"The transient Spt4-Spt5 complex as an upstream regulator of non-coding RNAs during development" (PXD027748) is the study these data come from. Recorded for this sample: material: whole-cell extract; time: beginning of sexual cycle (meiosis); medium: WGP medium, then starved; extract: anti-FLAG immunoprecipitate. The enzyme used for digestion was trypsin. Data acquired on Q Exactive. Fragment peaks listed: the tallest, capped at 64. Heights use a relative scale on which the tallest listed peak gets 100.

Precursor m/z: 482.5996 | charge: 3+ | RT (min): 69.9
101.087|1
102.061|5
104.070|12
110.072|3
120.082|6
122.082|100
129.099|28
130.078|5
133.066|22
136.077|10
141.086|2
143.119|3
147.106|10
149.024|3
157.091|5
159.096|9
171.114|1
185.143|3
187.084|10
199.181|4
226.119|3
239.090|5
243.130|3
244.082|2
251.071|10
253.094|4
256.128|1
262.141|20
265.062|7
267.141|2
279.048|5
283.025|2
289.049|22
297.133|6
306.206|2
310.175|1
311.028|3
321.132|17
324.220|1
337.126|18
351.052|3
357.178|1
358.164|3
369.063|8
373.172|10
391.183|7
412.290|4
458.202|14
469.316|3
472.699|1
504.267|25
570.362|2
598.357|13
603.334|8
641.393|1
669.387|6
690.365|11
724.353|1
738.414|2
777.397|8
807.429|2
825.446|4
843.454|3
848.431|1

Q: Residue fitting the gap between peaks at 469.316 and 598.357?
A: The distance between the peaks is 129.041, which fits the residue mass of glutamate (E), 129.043.

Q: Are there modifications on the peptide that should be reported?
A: No, none.

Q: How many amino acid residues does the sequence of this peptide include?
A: It has 14 residues.

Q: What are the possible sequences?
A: KLGIGEASSVLEDK
How sure: 99%
Close rivals: nothing close

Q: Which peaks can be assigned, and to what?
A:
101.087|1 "?"
102.061|5 "?"
104.070|12 "?"
110.072|3 "?"
120.082|6 "?"
122.082|100 "?"
129.099|28 "?"
130.078|5 "?"
133.066|22 "?"
136.077|10 "?"
141.086|2 "?"
143.119|3 "?"
147.106|10 "?"
149.024|3 "?"
157.091|5 "?"
159.096|9 "?"
171.114|1 "?"
185.143|3 "?"
187.084|10 "?"
199.181|4 "?"
226.119|3 "?"
239.090|5 "?"
243.130|3 "?"
244.082|2 "?"
251.071|10 "?"
253.094|4 "?"
256.128|1 "?"
262.141|20 "y2"
265.062|7 "?"
267.141|2 "?"
279.048|5 "?"
283.025|2 "?"
289.049|22 "?"
297.133|6 "?"
306.206|2 "?"
310.175|1 "?"
311.028|3 "?"
321.132|17 "?"
324.220|1 "?"
337.126|18 "?"
351.052|3 "?"
357.178|1 "GIGE internal"
358.164|3 "?"
369.063|8 "?"
373.172|10 "y3-H2O"
391.183|7 "y3"
412.290|4 "b4"
458.202|14 "?"
469.316|3 "b5"
472.699|1 "?"
504.267|25 "y4"
570.362|2 "a6"
598.357|13 "b6"
603.334|8 "y5"
641.393|1 "a7"
669.387|6 "b7"
690.365|11 "y6"
724.353|1 "?"
738.414|2 "b8-H2O"
777.397|8 "y7"
807.429|2 "?"
825.446|4 "b9-H2O"
843.454|3 "b9"
848.431|1 "y8"

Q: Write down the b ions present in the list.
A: b4, b5, b6, b7 and b9.

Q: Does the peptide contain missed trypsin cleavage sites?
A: Yes; the enzyme missed 1, after K1.

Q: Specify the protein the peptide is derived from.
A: ATP synthase subunit alpha (GSPATT00039376001, A0DB02), residues 24 to 37; number of other genes with the same peptide: 3.

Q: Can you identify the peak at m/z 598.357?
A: m/z 598.357 is due to b6, that is, the first 6 residues (KLGIGE), charge 1+.